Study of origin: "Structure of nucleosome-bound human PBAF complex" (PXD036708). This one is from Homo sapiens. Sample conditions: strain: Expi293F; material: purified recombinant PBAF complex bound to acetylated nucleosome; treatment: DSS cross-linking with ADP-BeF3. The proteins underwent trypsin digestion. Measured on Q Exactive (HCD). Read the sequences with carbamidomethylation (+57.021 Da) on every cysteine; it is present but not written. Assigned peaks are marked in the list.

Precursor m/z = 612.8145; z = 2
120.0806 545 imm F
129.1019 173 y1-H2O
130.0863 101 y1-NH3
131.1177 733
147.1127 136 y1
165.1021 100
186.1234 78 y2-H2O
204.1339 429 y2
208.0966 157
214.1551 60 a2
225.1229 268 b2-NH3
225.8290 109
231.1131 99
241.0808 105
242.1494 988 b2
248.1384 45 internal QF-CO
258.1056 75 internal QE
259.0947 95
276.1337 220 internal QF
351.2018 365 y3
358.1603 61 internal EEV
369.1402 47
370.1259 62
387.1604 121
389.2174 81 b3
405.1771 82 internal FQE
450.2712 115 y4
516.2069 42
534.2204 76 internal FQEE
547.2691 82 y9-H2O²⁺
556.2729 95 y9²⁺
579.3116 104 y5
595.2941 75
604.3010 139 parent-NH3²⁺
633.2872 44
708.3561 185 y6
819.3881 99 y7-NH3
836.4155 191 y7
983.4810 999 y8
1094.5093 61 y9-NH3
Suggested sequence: LQFQEEVFGK (confident, 99%)
Mods: none; Chemical formula: C57H85N13O17; Theoretical neutral mass: 1223.6186 Da; Explained intensity: 77%; Specificity: one end was not made by the enzyme; Residues whose order the peaks leave open: none